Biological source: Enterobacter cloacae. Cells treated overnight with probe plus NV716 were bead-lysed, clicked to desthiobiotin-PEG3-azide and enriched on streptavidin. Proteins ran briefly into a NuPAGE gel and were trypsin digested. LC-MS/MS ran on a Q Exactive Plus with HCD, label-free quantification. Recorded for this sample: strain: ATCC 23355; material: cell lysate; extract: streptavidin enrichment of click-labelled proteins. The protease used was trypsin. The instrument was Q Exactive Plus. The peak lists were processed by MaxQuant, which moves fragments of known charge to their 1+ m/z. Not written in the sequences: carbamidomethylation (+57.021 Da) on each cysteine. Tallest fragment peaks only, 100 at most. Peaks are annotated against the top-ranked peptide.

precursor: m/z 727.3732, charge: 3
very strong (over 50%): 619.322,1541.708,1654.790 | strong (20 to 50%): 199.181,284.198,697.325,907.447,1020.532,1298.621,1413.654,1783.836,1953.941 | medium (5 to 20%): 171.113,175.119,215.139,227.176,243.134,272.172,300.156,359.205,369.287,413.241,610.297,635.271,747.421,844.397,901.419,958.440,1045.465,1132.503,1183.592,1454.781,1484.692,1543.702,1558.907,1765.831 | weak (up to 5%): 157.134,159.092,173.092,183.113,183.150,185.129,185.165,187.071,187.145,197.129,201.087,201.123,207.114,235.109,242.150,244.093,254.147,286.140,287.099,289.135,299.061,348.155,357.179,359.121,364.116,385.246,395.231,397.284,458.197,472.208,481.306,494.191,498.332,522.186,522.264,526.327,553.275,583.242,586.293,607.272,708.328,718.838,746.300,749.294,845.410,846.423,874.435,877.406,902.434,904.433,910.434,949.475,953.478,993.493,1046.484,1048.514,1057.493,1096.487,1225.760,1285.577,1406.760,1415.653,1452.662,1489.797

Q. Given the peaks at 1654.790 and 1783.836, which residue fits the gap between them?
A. The distance between the peaks is 129.046, which fits the residue mass of glutamate (E), 129.043.

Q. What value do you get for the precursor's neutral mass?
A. 2179.098 Da; that is (m/z − 1.00728) times 3.

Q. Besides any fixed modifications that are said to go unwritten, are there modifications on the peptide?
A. Modifications to report: none.

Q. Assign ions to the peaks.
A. y13 (1541.708) | y5 (619.322) | y14 (1654.790) | y7 (907.447) | a2 (199.181) | y17 (1953.941) | b3 (284.198) | y15 (1783.836) | y8 (1020.532) | y11 (1413.654) | y10 (1298.621) | b2 (227.176) | GLE internal (300.156) | y9 (1183.592) | LG internal (171.113) | y15-H2O (1765.831) | y6 (747.421) | y12 (1484.692) | LGLE internal (413.241) | LE-CO internal (215.139) | y2 (272.172) | a4 (369.287) | y1 (175.119) | LE internal (243.134) | y3 (359.205) | b5 (526.327) | CK internal (289.135) | a5 (498.332) | GADD internal (359.121) | IGA internal (242.150) | IGAD internal (357.179) | PYS internal (348.155) | GAD internal (244.093) | b4 (397.284) | AD internal (187.071) | y4 (522.264)

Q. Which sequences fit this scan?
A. LLGLEIGADDYICKPYSPR (prob. 0.99)

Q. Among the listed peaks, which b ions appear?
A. b2, b3, b4 and b5.

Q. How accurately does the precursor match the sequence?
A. The expected m/z is 727.3734, making the error -0.3 ppm.

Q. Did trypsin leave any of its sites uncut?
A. No missed sites.

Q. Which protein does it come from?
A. Transcriptional regulatory protein BaeR (baeR_2, A0A144MJ56), residues 97 to 115; the same sequence is also encoded elsewhere (other genes: 8).